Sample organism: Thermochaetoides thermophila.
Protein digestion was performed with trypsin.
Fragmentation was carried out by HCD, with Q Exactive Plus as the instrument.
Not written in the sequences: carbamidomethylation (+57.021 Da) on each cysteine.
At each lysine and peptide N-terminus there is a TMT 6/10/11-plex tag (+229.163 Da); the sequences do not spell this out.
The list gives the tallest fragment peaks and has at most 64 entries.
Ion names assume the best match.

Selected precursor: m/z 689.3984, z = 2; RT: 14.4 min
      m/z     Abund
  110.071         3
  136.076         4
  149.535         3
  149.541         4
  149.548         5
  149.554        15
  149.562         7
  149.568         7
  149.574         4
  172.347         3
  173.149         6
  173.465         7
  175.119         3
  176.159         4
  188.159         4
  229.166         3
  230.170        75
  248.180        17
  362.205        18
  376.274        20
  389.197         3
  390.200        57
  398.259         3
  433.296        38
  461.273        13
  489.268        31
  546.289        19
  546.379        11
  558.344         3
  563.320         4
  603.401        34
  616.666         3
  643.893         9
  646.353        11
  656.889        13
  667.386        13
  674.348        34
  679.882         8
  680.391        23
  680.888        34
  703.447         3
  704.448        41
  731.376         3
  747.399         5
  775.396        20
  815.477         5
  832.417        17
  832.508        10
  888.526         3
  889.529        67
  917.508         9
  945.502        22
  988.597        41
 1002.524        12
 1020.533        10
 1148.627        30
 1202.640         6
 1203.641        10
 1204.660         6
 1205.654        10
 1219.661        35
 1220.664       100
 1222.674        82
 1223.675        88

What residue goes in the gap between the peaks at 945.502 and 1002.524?
The step is 57.022; glycine (G) has residue mass 57.021 and matches it.

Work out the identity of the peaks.
376.274 = y1, 433.296 = y2, 546.379 = y3, 603.401 = y4, 704.448 = y5, 832.508 = y6, 889.529 = y7, 988.597 = y8, 390.200 = b1, 489.268 = b2, 546.289 = b3, 674.348 = b4, 775.396 = b5, 832.417 = b6, 945.502 = b7, 1002.524 = b8, 815.477 = y6-NH3, 362.205 = a1, 461.273 = a2, 646.353 = a4, 747.399 = a5, 917.508 = a7, 680.391 = p-H2O^2, 680.888 = p-NH3^2, 230.170 = intact tag

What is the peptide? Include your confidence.
CVGQTGLGK 0.99

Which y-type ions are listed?
y1, y2, y3, y4, y5, y6, y7 and y8.

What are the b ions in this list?
b1, b2, b3, b4, b5, b6, b7 and b8.